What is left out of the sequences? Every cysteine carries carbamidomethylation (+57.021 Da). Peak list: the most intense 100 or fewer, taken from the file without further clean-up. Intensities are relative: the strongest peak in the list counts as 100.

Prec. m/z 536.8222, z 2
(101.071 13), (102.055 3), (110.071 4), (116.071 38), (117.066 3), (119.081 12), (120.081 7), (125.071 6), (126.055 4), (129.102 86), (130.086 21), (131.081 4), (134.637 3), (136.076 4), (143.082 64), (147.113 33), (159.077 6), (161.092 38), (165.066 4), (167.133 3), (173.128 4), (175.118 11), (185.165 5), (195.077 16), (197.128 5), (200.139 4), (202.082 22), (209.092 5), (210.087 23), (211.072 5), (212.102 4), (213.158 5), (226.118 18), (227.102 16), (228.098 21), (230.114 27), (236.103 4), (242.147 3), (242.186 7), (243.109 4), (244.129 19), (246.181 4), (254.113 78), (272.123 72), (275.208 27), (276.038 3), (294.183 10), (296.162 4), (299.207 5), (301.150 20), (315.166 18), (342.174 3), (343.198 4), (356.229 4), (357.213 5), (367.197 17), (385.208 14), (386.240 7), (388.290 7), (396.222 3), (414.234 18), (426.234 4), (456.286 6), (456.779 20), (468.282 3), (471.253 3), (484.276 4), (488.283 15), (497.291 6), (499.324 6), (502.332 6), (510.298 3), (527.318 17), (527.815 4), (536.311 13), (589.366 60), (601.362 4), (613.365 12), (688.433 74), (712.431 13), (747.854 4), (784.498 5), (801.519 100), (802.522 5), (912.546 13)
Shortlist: {"[Acetyl]-TQLVSNLKK": 0.85}
PTMs: acetylation on the N-terminus
Monoisotopic mass: 1071.6288 Da
Precursor mass error: +1.0 ppm
Cleavages seen: 7 of 8
From protein: Aspartate aminotransferase, mitochondrial (GOT2, P00505)
Residues: 356-364
Species: Homo sapiens
What each peak is: y7 at 801.519, y1-H2O at 129.102, b2-H2O at 254.113, y6 at 688.433, b2 at 272.123, y5 at 589.366, a1 at 116.071, y1 at 147.113, y2 at 275.208, internal SN at 202.082, y1-NH3 at 130.086, y8-NH3(2+) at 456.779, internal VSN at 301.150, a2 at 244.129, internal LVSN at 414.234, internal SNL at 315.166, b3-H2O at 367.197, b3 at 385.208, y8-NH3 at 912.546, Q immonium at 101.071, internal LK at 242.186, y3 at 388.290, y8-H2O(2+) at 456.286, y4 at 502.332, internal LV at 213.158, y7+i at 802.522, y7-NH3 at 784.498, internal LV-CO at 185.165, a3 at 357.213, internal NLK at 356.229, b4 at 484.276

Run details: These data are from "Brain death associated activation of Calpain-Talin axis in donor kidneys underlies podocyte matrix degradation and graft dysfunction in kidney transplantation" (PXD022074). The material is from Homo sapiens. Sample details: run type: fraction series; material: kidney cortex biopsy, pooled; fraction: gel slice 15. Protease: trypsin. MS/MS acquired on Q Exactive HF.